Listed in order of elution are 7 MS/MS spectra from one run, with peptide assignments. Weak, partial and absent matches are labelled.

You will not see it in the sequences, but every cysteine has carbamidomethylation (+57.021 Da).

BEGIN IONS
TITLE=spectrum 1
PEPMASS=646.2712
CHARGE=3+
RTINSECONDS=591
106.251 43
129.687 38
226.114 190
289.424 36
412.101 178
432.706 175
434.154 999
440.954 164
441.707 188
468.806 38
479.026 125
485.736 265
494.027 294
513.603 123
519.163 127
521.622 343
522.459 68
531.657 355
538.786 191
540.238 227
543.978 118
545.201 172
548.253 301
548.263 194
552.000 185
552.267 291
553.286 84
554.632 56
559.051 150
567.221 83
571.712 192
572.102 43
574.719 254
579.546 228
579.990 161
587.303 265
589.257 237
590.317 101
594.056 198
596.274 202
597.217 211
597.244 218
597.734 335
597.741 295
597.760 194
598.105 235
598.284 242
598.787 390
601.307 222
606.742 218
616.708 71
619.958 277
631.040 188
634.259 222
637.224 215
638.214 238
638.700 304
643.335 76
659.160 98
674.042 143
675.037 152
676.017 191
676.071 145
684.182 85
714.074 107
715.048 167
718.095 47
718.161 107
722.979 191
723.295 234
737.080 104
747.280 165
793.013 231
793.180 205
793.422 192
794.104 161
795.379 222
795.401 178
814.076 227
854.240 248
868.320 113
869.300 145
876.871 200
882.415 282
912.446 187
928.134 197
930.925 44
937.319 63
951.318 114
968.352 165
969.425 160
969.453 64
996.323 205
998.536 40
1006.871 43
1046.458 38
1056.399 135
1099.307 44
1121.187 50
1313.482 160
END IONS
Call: unidentified
Precursor neutral mass: 1935.792 Da

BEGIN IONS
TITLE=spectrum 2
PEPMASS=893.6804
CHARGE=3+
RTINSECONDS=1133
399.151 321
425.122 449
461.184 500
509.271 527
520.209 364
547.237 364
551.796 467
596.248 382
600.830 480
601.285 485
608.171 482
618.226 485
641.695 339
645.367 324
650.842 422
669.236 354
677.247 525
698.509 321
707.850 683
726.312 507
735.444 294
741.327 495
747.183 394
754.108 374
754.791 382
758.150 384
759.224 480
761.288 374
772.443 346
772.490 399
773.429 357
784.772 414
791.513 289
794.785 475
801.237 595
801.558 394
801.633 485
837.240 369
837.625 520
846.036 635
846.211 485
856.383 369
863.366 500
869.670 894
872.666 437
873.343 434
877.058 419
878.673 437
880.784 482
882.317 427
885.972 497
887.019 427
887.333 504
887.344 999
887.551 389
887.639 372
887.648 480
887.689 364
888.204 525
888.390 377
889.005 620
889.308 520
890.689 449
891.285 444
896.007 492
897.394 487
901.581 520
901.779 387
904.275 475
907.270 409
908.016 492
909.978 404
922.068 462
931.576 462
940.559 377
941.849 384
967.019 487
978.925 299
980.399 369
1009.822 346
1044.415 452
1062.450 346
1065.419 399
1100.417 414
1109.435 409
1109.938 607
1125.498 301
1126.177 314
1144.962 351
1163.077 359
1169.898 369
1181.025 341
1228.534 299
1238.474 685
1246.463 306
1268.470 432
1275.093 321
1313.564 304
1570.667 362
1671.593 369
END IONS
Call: LQEEGGGSDEEETGS[Phospho]PSEDGM[Oxidation]QSAR isolated at M+1, probability 25% / LQEEGGGSDEEETGSPS[Phospho]EDGM[Oxidation]QSAR isolated at M+1, probability 5% / LQEEGGGS[Phospho]DEEETGSPSEDGM[Oxidation]QSAR isolated at M+1, probability 5% / LQEEGGGSDEEETGSPSEDGM[Oxidation]QS[Phospho]AR isolated at M+1, probability 5%
The doubt is over which residue is modified.
Precursor neutral mass: 2678.019 Da (M+1 peak)
Matched peaks (top candidate): precursor-H2O+++ (887.333); precursor-NH3+++ (887.648); b9+ (873.343); y10++ (547.237)

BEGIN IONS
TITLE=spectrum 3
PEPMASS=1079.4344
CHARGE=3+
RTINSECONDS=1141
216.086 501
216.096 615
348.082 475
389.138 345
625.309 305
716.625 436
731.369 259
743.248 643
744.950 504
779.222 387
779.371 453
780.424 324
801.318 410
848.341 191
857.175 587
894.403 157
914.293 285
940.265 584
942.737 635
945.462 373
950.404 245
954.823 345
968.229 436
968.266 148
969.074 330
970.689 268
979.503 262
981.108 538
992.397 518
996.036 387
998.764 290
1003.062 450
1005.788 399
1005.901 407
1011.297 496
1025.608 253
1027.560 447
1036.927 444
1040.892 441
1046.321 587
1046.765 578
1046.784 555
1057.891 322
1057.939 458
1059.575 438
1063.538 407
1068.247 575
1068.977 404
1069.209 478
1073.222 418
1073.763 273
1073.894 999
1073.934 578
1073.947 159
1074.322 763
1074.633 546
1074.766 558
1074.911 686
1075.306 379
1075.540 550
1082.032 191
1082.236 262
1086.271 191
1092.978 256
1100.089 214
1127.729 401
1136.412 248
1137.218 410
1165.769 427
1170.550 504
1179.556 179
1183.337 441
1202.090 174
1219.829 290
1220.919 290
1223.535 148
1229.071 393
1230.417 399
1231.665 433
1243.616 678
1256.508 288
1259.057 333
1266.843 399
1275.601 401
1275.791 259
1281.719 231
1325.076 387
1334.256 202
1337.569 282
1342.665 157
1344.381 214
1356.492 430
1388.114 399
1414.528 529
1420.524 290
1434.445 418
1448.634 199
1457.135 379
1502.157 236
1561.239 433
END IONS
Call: unknown
Precursor neutral mass: 3235.281 Da

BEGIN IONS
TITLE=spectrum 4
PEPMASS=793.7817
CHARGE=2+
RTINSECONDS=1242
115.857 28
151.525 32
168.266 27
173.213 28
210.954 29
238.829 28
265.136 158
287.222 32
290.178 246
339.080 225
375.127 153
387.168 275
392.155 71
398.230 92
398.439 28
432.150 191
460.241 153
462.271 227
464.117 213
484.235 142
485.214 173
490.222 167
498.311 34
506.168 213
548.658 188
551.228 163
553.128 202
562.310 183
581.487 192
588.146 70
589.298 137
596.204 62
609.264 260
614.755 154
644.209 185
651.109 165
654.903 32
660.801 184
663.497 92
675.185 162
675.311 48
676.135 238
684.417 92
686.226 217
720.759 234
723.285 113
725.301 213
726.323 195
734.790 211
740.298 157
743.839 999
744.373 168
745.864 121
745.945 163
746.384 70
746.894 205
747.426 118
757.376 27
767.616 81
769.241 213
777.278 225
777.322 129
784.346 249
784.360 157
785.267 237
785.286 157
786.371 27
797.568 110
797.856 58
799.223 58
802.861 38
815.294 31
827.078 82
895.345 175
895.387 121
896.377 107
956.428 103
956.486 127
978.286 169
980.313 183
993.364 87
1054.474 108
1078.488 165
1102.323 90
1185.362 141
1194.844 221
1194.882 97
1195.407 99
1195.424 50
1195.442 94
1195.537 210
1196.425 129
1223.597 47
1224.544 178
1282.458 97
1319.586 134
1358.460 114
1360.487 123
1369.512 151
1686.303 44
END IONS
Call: NNYGY[Phospho]GNDGFDDR, probability 30%
Precursor neutral mass: 1585.549 Da
Matched peaks: y3-H2O+ (387.168); y5+ (609.264); precursor-NH3++ (785.267); b4-NH3+ (432.150); y8+ (895.345); b8+ (978.286); b5-NH3+ (675.185); b3-NH3+ (375.127); y11+ (1358.460); y10+ (1195.407); b3+ (392.155)

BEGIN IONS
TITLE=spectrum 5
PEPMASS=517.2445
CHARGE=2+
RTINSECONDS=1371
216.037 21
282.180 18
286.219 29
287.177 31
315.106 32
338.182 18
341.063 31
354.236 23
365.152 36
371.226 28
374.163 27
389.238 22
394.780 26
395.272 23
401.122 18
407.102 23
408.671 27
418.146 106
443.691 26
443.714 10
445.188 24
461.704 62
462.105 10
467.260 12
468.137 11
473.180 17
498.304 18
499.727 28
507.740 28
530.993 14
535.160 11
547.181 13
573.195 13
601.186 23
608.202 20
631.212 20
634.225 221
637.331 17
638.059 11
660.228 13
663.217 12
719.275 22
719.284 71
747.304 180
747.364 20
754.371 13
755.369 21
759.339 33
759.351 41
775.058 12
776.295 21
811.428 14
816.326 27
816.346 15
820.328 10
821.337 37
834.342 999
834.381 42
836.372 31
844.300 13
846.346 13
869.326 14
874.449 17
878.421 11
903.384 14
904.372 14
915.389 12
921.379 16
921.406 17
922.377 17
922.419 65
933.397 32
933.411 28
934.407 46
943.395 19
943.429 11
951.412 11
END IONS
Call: VVSLSEY[Phospho]R isolated at M+1, probability 95%
Elemental formula: C42H70N11O17P
Theoretical neutral mass: 1031.4689 Da
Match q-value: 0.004
Protein's organism: Homo sapiens
Precursor neutral mass: 1032.474 Da (M+1 peak)
Order taken from the database: Y7-R8
Matched peaks: y6+ (834.342); y4+ (634.225); y5+ (747.304); y2+ (418.146); y7+ isotope (934.407); y5-H2O++ (365.152); precursor-H2O++ (507.740); y7+ (933.411); y5++ (374.163); y6-H2O+ (816.326); y6-H2O++ (408.671); y2-NH3+ (401.122); int. LSEY[Phospho] (573.195); y3+ (547.181); y7-H2O+ (915.389)

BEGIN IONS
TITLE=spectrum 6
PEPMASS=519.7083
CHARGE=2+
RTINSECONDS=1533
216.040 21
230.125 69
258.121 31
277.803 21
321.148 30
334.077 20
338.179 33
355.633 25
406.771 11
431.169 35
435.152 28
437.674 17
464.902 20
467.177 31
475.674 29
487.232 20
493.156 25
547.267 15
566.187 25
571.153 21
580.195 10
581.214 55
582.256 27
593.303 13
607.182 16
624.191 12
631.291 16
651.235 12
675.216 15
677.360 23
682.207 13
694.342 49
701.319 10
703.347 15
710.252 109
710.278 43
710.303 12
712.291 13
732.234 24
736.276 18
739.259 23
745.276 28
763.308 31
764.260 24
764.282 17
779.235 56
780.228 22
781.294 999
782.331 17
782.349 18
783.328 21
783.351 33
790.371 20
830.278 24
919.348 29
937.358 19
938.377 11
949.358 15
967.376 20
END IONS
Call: AWAEY[Phospho]YR, probability 90% / AWAEYY[Phospho]R, probability 10%
The doubt is over which residue is modified.
Elemental formula: C46H60N11O15P
Theoretical neutral mass: 1037.4008 Da
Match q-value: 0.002
Precursor neutral mass: 1037.402 Da
Order taken from the database: Y6-R7
Matched peaks (top candidate): y5+ (781.294); y4+ (710.252); a2+ (230.125); y3+ (581.214); y2+ (338.179); b2+ (258.121); y6-NH3++ (475.674); y4++ (355.633); y5-NH3+ (764.260); y6+ (967.376); int. AEY[Phospho]Y (607.182); y6-H2O+ (949.358)

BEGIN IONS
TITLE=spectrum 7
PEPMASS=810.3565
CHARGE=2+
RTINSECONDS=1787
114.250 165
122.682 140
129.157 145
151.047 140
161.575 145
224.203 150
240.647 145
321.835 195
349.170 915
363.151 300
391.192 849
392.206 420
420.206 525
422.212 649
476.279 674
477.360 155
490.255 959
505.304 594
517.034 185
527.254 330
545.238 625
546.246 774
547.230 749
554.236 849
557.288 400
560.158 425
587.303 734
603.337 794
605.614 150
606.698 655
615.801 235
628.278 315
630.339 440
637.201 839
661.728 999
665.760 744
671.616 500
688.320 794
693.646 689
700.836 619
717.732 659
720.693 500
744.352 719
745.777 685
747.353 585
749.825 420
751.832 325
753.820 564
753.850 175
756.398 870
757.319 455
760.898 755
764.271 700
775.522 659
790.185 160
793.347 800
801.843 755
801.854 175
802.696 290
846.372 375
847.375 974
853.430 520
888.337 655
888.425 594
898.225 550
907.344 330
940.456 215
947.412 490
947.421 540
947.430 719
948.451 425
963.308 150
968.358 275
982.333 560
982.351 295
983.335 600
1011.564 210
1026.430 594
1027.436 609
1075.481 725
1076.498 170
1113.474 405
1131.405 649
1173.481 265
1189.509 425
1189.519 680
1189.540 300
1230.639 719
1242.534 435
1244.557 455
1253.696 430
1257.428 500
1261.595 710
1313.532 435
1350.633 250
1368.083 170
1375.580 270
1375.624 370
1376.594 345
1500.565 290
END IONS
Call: IMDANQTY[Phospho]LVSER, probability 99%
Elemental formula: C65H107N18O26PS
Theoretical neutral mass: 1618.7062 Da
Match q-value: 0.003
Protein's organism: Homo sapiens
Precursor neutral mass: 1618.698 Da
Order taken from the database: D3-A4, S11-R13
Matched peaks: y4+ (490.255); y3+ (391.192); y5+ (603.337); precursor-NH3++ (801.843); y8+ (1075.481); y9+ (1189.519); b5+ (545.238); y12++ (753.820); y7+ (947.421); b7-NH3+ (757.319); y10-H2O+ (1242.534); y6+ (846.372); y11+ isotope (1376.594); y11+ (1375.580)

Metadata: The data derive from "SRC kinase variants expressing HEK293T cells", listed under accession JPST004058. Organism of origin: Homo sapiens. Conditions of this sample: strain: HEK293T; material: cell lysate; extract: TiO2 phosphopeptide enrichment. The protease here was trypsin.